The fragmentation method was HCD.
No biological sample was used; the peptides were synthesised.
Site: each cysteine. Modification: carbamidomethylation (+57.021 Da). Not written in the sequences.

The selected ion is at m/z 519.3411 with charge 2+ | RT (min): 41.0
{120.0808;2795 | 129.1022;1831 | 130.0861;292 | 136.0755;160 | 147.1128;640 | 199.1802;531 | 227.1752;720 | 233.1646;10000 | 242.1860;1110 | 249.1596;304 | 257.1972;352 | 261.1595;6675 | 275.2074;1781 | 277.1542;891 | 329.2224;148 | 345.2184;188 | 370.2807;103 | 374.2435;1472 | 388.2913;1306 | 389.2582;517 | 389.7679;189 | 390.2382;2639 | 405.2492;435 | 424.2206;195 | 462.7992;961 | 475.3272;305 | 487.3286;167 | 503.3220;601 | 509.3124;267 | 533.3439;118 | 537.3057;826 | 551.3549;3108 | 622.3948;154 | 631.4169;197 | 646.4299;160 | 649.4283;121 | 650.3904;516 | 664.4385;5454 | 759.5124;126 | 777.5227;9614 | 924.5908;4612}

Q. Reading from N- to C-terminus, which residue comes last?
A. It is lysine (K).

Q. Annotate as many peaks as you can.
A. 147.1128 y1; 275.2074 y2; 388.2913 y3; 551.3549 y4; 664.4385 y5; 777.5227 y6; 924.5908 y7; 462.7992 y7(2+); 261.1595 b2; 374.2435 b3; 487.3286 b4; 650.3904 b5; 129.1022 y1-H2O; 130.0861 y1-NH3; 257.1972 y2-H2O; 370.2807 y3-H2O; 533.3439 y4-H2O; 233.1646 a2; 622.3948 a5; 199.1802 II-CO internal; 227.1752 II internal; 242.1860 LK internal; 249.1596 IY-CO internal; 277.1542 IY internal; 390.2382 IIY internal; 405.2492 YLK internal; 503.3220 IIYL internal; 537.3057 FIIY internal; 120.0808 imm F; 136.0755 imm Y

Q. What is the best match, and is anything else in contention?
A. {"IFIIYLKK": 0.99}

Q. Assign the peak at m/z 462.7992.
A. Ion y7(2+) is the peak at m/z 462.7992: the last 7 residues (FIIYLKK), charge 2+.

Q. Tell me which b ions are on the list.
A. b2, b3, b4 and b5.

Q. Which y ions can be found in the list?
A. y1, y2, y3, y4, y5, y6 and y7.